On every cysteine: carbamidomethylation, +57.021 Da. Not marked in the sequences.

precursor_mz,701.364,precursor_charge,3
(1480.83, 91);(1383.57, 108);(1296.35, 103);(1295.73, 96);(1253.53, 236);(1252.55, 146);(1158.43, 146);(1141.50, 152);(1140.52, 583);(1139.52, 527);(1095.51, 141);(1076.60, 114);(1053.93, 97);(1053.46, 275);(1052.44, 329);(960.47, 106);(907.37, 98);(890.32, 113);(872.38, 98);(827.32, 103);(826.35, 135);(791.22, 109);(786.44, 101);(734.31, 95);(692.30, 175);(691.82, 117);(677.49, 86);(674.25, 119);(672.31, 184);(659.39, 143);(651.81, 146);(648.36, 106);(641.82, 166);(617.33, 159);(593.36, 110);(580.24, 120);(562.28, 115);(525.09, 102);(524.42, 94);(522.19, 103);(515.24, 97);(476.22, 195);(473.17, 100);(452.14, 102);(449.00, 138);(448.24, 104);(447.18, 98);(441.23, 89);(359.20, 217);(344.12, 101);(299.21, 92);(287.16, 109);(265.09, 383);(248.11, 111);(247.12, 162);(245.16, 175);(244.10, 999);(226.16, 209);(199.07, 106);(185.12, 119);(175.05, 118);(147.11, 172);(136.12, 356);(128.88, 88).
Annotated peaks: imm. Y = 136.12, y(1)+ = 147.11, y(2)-H2O+ = 226.16, y(2)+ = 244.10, a(2)+ = 265.09, y(3)+ = 359.20, y(4)-NH3+ or y(8)++ = 441.23, b(5)-H2O+ = 476.22, y(12)++ = 648.36, y(13)++ = 691.82, b(17)++ = 872.38, y(12)+ = 1295.73
Likeliest peptide: EYSGGLISPETSRPGLVDPK
ID confidence: 90%
Calculated monoisotopic mass: 2101.0691 Da; Explained intensity: 29%; Bond coverage: 5 of 19; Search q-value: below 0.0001; Protein: Glucose sorbosone dehydrogenase (Tery_4458, Q10WC9); Residues: 321-340; Protein's organism: Trichodesmium erythraeum; Measured neutral mass: 2101.070 Da

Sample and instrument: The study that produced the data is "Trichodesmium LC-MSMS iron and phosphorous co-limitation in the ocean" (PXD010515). Biological source: Trichodesmium erythraeum IMS101. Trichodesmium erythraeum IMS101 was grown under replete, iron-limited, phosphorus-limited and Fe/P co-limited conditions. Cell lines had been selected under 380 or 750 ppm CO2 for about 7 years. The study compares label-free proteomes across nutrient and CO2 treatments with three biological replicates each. Sample conditions: strain: IMS101. The protein sample was treated with trypsin for digestion. Measured on Orbitrap Fusion. Fragment m/z values are accurate only to about 0.5.